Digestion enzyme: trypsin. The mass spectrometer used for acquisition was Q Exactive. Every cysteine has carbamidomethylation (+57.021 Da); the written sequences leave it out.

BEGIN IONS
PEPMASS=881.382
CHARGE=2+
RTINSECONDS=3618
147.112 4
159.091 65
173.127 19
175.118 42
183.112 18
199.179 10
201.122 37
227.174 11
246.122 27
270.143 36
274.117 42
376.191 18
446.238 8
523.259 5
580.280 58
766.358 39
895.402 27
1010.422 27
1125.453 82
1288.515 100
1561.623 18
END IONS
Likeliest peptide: VTSWYDN[+0.9840]EWGFSNR - high, 99%
Mods: deamidation on N7
Chemical formula: C80H104N20O26
Share of listed intensity explained: 95%
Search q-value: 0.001
Precursor neutral mass: 1760.749 Da
Residues whose order the peaks leave open: V1-T2, S3-W4, S12-N13
Assignments: 159.09 immonium W | 173.13 a(2) | 175.12 y(1) | 183.11 b(2)-H2O | 201.12 b(2) | 246.12 SW-CO internal | 270.14 b(3)-H2O | 274.12 SW internal | 376.19 y(3) | 523.26 y(4) | 580.28 y(5) | 766.36 y(6) | 895.40 y(7) | 1010.42 y(8) | 1125.45 y(9) | 1288.52 y(10) | 1561.62 y(12)